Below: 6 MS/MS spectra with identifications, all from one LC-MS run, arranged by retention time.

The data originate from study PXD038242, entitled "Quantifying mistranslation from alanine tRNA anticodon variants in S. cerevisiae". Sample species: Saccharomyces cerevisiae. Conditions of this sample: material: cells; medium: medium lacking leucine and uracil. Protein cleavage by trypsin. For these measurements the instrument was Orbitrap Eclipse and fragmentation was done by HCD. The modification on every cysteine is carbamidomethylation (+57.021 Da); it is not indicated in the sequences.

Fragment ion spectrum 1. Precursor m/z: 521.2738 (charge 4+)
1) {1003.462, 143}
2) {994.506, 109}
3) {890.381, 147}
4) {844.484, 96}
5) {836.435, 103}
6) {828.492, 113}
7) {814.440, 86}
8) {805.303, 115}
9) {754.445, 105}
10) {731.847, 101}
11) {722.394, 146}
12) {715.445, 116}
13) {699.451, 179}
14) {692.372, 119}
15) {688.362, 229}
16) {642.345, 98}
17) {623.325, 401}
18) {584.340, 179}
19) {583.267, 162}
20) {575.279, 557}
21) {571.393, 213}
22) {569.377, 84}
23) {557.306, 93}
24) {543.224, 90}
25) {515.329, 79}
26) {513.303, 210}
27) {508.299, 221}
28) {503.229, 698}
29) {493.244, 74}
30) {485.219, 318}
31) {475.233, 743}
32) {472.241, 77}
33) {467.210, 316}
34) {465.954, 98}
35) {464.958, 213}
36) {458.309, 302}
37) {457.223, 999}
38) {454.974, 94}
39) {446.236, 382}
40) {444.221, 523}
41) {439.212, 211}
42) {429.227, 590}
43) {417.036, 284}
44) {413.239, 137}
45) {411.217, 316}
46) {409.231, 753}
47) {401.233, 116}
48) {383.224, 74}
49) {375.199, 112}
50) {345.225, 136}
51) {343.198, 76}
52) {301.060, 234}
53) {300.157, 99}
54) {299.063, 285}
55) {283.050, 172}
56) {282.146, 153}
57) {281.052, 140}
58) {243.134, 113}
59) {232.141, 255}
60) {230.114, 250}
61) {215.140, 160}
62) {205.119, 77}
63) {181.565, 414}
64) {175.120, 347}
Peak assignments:
175.120	y1
205.119	y3++
230.114	b2
343.198	b3
409.231	y3
472.241	b4
508.299	y4
623.325	y5
642.345	b5
722.394	y6
836.435	y7
994.506	y9
Candidate: TQIEK[Acetyl]FEK[Acetyl]SANVDVPHR
Match confidence: 90%
Alternatives: none

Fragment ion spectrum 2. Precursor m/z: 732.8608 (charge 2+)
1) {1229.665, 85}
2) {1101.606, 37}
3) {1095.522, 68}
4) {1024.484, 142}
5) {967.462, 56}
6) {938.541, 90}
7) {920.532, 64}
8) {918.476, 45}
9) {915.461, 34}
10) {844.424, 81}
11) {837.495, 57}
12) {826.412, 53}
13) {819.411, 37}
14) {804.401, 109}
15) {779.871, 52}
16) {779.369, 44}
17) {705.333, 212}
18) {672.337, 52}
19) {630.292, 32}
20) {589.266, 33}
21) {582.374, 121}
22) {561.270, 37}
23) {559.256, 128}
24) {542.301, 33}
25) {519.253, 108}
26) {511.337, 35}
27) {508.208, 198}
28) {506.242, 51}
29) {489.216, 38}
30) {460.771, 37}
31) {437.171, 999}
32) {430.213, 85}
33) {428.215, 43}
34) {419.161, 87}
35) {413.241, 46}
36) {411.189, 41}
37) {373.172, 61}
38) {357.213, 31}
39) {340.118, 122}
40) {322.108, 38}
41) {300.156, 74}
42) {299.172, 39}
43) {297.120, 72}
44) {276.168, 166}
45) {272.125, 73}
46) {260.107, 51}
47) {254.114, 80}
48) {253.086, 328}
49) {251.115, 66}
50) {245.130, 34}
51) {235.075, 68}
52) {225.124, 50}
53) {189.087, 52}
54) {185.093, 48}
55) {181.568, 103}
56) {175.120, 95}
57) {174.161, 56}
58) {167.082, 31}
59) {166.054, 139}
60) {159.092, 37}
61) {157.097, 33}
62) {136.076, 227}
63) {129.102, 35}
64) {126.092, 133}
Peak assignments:
126.092	imm K(ac)-NH3
157.097	int(PS-CO)
166.054	y1
167.082	int(PS-H2O)
185.093	int(PS)
189.087	y2-CH4SO
235.075	y2-H2O
253.086	y2
254.114	int(PSS-H2O)
260.107	b2
272.125	int(PSS)
299.172	int(QK[Acetyl])
300.156	int(K[Acetyl]E)
322.108	y3-H2O
340.118	y3
357.213	int(TALA)
373.172	y4-CH4SO
413.241	int(K[Acetyl]EI)
419.161	y4-H2O
428.215	int(QK[Acetyl]E)
430.213	b3
437.171	y4
508.208	y5
559.256	b4
672.337	b5
826.412	b7-H2O
844.424	b7
Candidate: MQK[Acetyl]EITALAPSSM[Oxidation]
Match confidence: 99%
Alternatives: none

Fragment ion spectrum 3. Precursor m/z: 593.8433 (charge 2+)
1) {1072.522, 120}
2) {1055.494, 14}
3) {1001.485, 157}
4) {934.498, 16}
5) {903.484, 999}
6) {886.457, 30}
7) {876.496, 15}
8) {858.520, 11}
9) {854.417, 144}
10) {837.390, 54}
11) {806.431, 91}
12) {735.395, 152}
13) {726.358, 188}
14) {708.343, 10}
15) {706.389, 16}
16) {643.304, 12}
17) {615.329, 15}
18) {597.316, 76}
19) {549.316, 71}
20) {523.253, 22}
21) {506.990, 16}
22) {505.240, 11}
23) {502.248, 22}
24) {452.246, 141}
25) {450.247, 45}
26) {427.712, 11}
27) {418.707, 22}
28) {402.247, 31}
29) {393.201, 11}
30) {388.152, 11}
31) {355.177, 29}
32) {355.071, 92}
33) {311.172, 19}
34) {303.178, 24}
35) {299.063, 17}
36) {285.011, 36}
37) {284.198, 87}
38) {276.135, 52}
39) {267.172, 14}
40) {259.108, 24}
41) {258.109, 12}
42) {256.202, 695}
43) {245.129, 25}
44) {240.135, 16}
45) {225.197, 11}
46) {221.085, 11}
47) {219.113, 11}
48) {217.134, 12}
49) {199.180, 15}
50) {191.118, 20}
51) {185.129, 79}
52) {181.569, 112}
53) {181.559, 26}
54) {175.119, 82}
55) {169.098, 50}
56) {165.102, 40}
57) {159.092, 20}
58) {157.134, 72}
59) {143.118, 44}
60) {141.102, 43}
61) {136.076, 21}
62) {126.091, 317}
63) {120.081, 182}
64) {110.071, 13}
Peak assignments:
120.081	imm F
126.091	imm K(ac)-NH3
141.102	int(PA-CO)
143.118	a1
159.092	imm W
169.098	int(PA)
175.119	y1
256.202	a2
267.172	b2-NH3
284.198	b2
311.172	b5-NH3++
355.177	int(PAW)
402.247	y3
452.246	y7++
502.248	int(PAWF)
549.316	y4
615.329	int(PAWFL)
735.395	y5
806.431	y6
886.457	y7-NH3
903.484	y7
Candidate: K[Acetyl]IPAWFLNR
Match confidence: 99%
Alternatives: none

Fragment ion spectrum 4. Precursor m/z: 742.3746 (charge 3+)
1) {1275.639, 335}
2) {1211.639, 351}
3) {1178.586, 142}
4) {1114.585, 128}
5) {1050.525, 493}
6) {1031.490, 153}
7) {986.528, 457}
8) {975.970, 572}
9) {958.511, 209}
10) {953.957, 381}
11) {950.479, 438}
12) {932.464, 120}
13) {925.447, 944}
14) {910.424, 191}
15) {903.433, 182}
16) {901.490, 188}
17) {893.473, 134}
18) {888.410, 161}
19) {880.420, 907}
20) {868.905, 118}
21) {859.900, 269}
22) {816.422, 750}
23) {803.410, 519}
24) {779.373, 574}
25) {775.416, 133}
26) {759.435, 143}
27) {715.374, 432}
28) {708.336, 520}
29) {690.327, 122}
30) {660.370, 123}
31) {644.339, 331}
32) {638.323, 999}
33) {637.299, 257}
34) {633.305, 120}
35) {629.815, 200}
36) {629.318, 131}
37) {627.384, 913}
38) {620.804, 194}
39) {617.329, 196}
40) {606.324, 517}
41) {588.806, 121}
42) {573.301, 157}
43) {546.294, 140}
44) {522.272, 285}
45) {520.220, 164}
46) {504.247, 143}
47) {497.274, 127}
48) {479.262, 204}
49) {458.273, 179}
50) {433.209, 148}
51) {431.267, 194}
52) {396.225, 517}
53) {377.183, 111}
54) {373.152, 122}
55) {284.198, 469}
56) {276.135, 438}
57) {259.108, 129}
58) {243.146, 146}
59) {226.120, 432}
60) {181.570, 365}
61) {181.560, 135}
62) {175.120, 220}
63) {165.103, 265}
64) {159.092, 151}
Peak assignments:
159.092	imm W
175.120	y1
226.120	int(PQ)
284.198	b2
373.152	int(DAW)
396.225	int(PQK[Acetyl])
431.267	b3
433.209	int(K[Acetyl]FD)
458.273	y4-CH4SO
497.274	int(PQK[Acetyl]T)
504.247	int(K[Acetyl]FDA)
520.220	int(FDAW)
522.272	y4
546.294	b4
573.301	y5-CH4SO
606.324	y11-CH4SO++
617.329	b5
629.318	y11-H2O++
629.815	y11-NH3++
637.299	y5
638.323	y11++
644.339	y6-CH4SO
690.327	y6-H2O
708.336	y6
715.374	y7-CH4SO
775.416	a6
779.373	y7
803.410	b6
816.422	y8-CH4SO
880.420	y8
932.464	b7-H2O
950.479	b7
986.528	y9-CH4SO
1050.525	y9
1114.585	y10-CH4SO
1178.586	y10
1211.639	y11-CH4SO
1275.639	y11
Candidate: LK[Acetyl]FDAWFPQK[Acetyl]TAADTVM[Oxidation]R
Match confidence: 85%
Alternatives: none

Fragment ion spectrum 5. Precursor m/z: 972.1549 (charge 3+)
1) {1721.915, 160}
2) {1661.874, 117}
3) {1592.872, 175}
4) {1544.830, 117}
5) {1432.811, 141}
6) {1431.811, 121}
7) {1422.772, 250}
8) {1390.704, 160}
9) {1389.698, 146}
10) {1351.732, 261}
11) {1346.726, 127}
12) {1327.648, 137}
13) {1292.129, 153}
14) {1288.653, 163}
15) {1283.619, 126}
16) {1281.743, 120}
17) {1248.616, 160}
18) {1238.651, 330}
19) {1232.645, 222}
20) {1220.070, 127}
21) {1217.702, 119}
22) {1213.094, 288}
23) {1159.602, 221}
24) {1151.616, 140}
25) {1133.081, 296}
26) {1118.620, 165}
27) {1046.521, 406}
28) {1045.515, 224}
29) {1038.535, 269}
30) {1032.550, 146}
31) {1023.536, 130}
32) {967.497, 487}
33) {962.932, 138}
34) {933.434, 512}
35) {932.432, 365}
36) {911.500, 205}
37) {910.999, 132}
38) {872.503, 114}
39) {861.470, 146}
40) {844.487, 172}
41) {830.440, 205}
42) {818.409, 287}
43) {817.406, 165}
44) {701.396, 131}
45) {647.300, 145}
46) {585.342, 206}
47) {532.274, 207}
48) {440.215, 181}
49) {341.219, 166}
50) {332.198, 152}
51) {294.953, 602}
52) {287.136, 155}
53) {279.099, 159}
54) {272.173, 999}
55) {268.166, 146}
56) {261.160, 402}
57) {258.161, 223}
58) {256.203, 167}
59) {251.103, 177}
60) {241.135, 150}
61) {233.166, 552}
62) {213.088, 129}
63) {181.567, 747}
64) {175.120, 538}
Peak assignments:
175.120	y1
233.166	a2
261.160	b2
332.198	b3
701.396	y5
830.440	y6
861.470	y14++
910.999	y15++
911.500	y15++ isotope
967.497	y7
1023.536	y17-NH3++
1038.535	y8
1133.081	y19++
1151.616	y9
1213.094	y20++
1238.651	y10
1248.616	y21++
1283.619	y22-NH3++
1292.129	y22++
1327.648	y23++
1351.732	y11
1422.772	y12
1592.872	y13
1721.915	y14
Candidate: LFASACSDQNVEK[Acetyl]ALSLAHELK[Acetyl]QDR
Match confidence: 90%
Alternatives: none

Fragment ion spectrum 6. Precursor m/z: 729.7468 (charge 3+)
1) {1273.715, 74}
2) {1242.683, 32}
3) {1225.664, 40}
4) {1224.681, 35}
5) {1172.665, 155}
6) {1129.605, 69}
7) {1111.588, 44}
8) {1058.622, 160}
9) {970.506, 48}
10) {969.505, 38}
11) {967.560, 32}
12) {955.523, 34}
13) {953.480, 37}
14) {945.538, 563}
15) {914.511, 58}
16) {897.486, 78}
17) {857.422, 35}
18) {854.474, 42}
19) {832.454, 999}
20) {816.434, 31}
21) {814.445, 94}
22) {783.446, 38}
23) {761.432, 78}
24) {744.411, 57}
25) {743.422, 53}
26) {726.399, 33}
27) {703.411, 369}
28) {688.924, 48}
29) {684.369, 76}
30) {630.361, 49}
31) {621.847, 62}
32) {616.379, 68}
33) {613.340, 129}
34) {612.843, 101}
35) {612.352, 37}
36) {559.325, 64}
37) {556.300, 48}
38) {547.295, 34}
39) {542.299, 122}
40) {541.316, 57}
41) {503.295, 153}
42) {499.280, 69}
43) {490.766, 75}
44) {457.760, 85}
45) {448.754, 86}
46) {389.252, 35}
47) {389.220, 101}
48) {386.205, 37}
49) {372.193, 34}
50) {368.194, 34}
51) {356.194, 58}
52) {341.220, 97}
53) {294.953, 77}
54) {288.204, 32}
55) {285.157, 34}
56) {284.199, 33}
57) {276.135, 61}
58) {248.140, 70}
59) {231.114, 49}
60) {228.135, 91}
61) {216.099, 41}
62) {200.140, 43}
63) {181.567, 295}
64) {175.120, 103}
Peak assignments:
175.120	y1
200.140	int(NL-CO)
216.099	int(TN)
228.135	int(NL)
248.140	a2
276.135	b2
284.199	int(LK[Acetyl])
285.157	int(NK[Acetyl])
288.204	y2
341.220	int(NLI)
356.194	int(K[Acetyl]AN)
368.194	int(NK[Acetyl]T-H2O)
372.193	b3-NH3
386.205	int(NK[Acetyl]T)
389.220	b3
389.252	y3
448.754	b7-H2O++
457.760	b7++
499.280	b8-H2O++
503.295	y4
541.316	b4-H2O
542.299	b4-NH3
556.300	b9-H2O++
559.325	b4
612.352	b5-H2O
612.843	b10-H2O++
613.340	b5-NH3
616.379	y5
621.847	b10++
630.361	b5
703.411	y6
726.399	b6-H2O
744.411	b6
814.445	y7-H2O
832.454	y7
897.486	b7-NH3
914.511	b7
945.538	y8
1058.622	y9
1111.588	b9-H2O
1129.605	b9
1172.665	y10
1224.681	b10-H2O
1225.664	b10-NH3
1242.683	b10
1273.715	y11
Candidate: QFLK[Acetyl]ANK[Acetyl]TNLIESLNTIR
Match confidence: 90%
Alternatives: none